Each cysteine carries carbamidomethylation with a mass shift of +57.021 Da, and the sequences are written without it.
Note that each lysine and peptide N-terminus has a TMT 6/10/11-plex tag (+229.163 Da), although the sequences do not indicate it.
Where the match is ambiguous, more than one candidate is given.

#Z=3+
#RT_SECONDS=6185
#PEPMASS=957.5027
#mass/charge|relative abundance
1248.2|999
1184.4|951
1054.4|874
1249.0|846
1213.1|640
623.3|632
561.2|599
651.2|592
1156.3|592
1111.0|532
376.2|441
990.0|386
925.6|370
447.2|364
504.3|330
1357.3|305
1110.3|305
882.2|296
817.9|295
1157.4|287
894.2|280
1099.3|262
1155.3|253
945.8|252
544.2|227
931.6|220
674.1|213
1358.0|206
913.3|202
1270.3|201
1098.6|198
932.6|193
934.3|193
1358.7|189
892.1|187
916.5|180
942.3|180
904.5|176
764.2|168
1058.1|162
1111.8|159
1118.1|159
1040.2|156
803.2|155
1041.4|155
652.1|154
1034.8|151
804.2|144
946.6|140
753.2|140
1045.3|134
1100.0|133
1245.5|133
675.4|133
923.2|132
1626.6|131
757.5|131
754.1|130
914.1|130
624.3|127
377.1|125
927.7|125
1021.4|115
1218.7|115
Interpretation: LCDLYYVNSPELELEELNAK [99%]
Modifications: only the fixed ones | Formula: C123[13C]8H206N26[15N]2O41S | Monoisotopic mass: 2869.4825 Da | Mass error: +1.3 ppm | Matched intensity: 40% | Backbone bonds with an ion: 11 of 19 | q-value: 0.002 | From protein: [Pyruvate dehydrogenase (acetyl-transferring)] kinase isozyme 1, mitochondrial (Pdk1, Q8BFP9) | Protein's organism: Mus musculus | Measured neutral mass: 2869.486 Da | Order not fixed by the main ion series: L1-C2, D3-Y5, Y6-V7, P10-E13, L14-E15
Peak identities: 376.2: y1 | 447.2: y2 | 561.2: y3 | 674.1: y4 | 803.2: y5 | 1045.3: y7 | 757.5: y11^2+ | 1184.4: y18^2+ | 894.2: b5 | 1156.3: b7 | 1270.3: b8 | 1357.3: b9 | 913.3: b13^2+ | 1034.8: b15^2+ | 1099.3: b16^2+ | 1155.3: b17^2+ | 1248.2: b19^2+ | 544.2: y3-NH3 | 1118.1: y17-H2O^2+ | 904.5: b13-H2O^2+ | 377.1: y1 iso1 | 1157.4: b7 iso1

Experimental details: The specimen is from Mus musculus. Proteins were cut into peptides with trypsin. Fragmentation technique: CID. Fragment m/z values are accurate only to about 0.5.